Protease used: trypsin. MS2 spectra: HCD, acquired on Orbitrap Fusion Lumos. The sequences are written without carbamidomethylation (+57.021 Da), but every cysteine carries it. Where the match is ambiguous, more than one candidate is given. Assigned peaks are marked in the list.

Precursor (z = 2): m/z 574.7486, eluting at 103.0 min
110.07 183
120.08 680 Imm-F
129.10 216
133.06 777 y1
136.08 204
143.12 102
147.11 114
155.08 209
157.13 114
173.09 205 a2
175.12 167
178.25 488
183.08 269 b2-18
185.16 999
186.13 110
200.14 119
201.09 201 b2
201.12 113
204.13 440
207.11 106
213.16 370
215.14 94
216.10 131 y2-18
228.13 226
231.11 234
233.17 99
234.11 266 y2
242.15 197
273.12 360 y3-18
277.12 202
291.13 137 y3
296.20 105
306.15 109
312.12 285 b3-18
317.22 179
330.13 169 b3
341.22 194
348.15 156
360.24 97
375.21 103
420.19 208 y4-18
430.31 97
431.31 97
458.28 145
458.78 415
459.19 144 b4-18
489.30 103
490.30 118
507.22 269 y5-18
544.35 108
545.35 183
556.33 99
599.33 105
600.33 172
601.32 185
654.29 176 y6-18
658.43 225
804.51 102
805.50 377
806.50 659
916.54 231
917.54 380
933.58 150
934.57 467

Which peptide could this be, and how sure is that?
{"EAEFFSFGTN": "99%"}

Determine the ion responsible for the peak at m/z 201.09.
m/z 201.09 is identified as b2, representing the first 2 residues (EA), charge 1+.